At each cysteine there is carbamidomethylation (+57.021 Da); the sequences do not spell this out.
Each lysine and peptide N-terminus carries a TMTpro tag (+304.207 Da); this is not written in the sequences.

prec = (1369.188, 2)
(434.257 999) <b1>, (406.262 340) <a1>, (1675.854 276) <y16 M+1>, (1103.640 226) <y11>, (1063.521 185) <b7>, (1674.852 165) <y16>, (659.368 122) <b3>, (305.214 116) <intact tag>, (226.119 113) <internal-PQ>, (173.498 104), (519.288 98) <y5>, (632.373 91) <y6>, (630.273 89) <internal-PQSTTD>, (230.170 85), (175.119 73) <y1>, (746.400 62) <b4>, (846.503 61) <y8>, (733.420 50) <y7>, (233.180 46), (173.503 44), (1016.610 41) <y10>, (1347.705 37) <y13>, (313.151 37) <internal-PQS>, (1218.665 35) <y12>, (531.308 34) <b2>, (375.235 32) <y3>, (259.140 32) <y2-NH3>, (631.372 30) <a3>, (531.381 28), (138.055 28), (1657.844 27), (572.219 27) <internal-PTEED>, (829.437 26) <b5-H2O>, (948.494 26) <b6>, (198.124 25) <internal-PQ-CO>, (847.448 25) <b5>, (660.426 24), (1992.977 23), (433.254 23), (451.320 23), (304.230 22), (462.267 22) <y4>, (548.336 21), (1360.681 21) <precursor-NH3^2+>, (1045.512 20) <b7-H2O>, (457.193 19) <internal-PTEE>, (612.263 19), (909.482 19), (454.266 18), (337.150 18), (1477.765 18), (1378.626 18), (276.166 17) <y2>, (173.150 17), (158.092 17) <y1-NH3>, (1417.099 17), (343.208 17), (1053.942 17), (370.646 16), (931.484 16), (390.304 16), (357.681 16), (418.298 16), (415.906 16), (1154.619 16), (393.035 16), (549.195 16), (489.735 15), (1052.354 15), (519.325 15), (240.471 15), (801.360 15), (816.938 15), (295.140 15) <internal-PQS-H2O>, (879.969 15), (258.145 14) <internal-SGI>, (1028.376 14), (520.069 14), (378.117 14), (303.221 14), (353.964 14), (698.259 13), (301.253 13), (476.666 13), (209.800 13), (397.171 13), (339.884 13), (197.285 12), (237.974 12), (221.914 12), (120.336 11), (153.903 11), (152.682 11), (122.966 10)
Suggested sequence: EPQSTTDPTEEDSGILTLGSVTR, probability 99%
Mods: only the fixed ones
Calculated mass: 2736.3626 Da
Explained intensity: 76%
Bonds covered: 19 of 22
Source protein: Myosin phosphatase Rho interacting protein (Mprip, A0A0G2JUR5)
Location: 1233-1255
Protein's organism: Rattus norvegicus
Observed mass: 2736.361 Da

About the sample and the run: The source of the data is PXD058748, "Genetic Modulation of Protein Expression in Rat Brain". The biological source of the sample is Rattus norvegicus. Sample conditions: material: whole brain. The protease here was trypsin. For these measurements the instrument was Orbitrap Fusion and fragmentation was done by HCD.